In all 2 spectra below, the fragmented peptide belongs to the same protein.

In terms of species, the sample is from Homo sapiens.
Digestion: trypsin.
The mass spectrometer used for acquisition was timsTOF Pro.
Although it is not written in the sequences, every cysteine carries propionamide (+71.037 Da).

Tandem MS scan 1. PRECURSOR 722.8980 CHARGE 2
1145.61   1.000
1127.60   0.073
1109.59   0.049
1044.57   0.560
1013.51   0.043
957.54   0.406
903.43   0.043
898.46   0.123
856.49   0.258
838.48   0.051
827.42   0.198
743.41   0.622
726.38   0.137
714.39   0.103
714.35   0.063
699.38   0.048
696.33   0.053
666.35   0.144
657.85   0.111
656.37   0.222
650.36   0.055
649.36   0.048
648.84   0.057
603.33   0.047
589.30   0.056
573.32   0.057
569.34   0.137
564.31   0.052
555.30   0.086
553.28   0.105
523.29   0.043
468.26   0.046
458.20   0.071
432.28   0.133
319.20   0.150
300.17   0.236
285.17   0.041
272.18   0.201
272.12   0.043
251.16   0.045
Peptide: IWTSTISSHLATK
Estimated confidence: near certain
Explained peaks: y3 (319.20), y4 (432.28), y5 (569.34), y6 (656.37), y7 (743.41), y8 (856.49), y9 (957.54), y10 (1044.57), y11 (1145.61), y11^2+ (573.32), y12^2+ (666.35), b2 (300.17), b5 (589.30), b9 (1013.51), y7-NH3 (726.38), y8-H2O (838.48), y11-H2O (1127.60), y11-H2O^2+ (564.31), a2 (272.18)

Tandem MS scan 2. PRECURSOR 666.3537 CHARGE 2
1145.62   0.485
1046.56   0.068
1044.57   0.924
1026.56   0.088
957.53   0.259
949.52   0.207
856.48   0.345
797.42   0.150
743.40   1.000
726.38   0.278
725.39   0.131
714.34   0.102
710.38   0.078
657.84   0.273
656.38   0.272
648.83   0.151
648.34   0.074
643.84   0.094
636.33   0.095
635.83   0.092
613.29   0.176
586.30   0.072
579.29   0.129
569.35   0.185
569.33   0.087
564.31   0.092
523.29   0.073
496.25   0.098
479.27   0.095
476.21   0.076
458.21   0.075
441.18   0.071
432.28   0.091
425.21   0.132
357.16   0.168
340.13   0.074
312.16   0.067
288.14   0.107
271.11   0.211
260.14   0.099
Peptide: WTSTISSHLATK
Estimated confidence: near certain
Explained peaks: y4 (432.28), y5 (569.33), y6 (656.38), y7 (743.40), y8 (856.48), y9 (957.53), y9^2+ (479.27), y10 (1044.57), y11 (1145.62), b2 (288.14), b4 (476.21), y7-H2O (725.39), y7-NH3 (726.38), y10-H2O (1026.56), y11-H2O^2+ (564.31), b3-H2O (357.16), b4-H2O (458.21), a2 (260.14), prec-NH3^2+ (657.84), int. ISSH (425.21)

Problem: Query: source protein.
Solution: Dihydropteridine reductase (QDPR, P09417).

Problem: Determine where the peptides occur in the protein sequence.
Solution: IWTSTISSHLATK (112-124), WTSTISSHLATK (113-124).

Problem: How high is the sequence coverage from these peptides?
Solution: They account for 13 of the protein's 244 residues (5%).